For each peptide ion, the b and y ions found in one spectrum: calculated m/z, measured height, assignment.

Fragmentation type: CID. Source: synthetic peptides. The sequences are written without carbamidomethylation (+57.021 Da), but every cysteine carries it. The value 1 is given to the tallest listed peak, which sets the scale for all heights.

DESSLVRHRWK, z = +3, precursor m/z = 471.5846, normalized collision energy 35
147.113, 0.05 y1+
167.100, 0.01 y2++
245.077, 0.07 b2+
245.150, 0.07 y3++
332.109, 0.02 b3+
333.192, 0.01 y2+
391.730, 0.02 y5++
441.264, 0.08 y6++
462.730, 1.00 b8++
489.293, 0.02 y3+
497.806, 0.02 y7++
532.225, 0.03 b5+
540.781, 0.05 b9++
541.323, 0.07 y8++
584.839, 0.38 y9++
626.352, 0.02 y4+
631.293, 0.02 b6+
633.821, 0.09 b10++
649.360, 0.02 y10++
782.453, 0.01 y5+
787.394, 0.01 b7+
881.522, 0.01 y6+
924.453, 0.01 b8+

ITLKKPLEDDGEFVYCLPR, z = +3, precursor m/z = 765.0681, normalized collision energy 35
215.139, 0.01 b2+
272.172, 0.09 y2+
273.147, 0.01 y4++
328.223, 0.01 b3+
341.237, 0.01 b6++
354.679, 0.04 y5++
385.256, 0.06 y3+
397.779, 0.01 b7++
404.213, 0.02 y6++
456.318, 0.04 b4+
462.300, 0.02 b8++
477.747, 0.06 y7++
519.813, 0.09 b9++
542.268, 0.02 y8++
545.286, 0.32 y4+
570.779, 0.03 y9++
577.327, 0.27 b10++
584.413, 0.05 b5+
628.292, 0.05 y10++
670.359, 0.37 b12++
681.466, 0.03 b6+
685.806, 0.05 y11++
708.350, 1.00 y5+
750.327, 0.37 y12++
793.427, 0.42 b14++
794.550, 0.16 b7+
806.869, 0.06 y13++
807.418, 0.55 y6+
855.396, 0.07 y14++
874.959, 0.14 b15++
919.443, 0.11 y15++
923.592, 0.06 b8+
954.487, 0.54 y7+
954.974, 0.54 b16++
983.491, 0.11 y16++
1011.516, 0.17 b17++
1038.619, 0.19 b9+
1060.043, 0.05 b18++
1083.529, 0.09 y8+
1090.556, 0.04 y18++
1140.551, 0.18 y9+
1153.646, 0.03 b10+
1210.668, 0.03 b11+
1255.578, 0.09 y10+
1339.710, 0.06 b12+
1370.604, 0.02 y11+
1486.779, 0.03 b13+
1499.647, 0.01 y12+
1585.847, 0.01 b14+

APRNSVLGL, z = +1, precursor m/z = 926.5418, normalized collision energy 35
325.198, 0.05 b3+
439.241, 0.05 b4+
488.308, 0.01 y5+
526.273, 0.07 b5+
602.351, 0.01 y6+
625.342, 0.07 b6+
738.426, 0.08 b7+
758.452, 1.00 y7+
795.447, 0.38 b8+
855.505, 0.06 y8+

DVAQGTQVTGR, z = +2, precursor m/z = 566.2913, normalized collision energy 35
175.119, 0.01 y1+
215.103, 0.21 b2+
232.140, 0.18 y2+
280.661, 0.01 y5++
286.140, 0.17 b3+
331.185, 0.01 y6++
333.188, 0.31 y3+
359.696, 0.01 y7++
414.198, 0.28 b4+
423.725, 0.25 y8++
432.257, 0.23 y4+
459.244, 1.00 y9++
471.220, 0.06 b5+
508.778, 0.02 y10++
560.315, 0.03 y5+
572.267, 0.03 b6+
661.363, 0.14 y6+
700.326, 0.18 b7+
718.384, 0.74 y7+
799.394, 0.16 b8+
846.443, 0.21 y8+
900.442, 0.18 b9+
917.480, 0.17 y9+
957.464, 0.01 b10+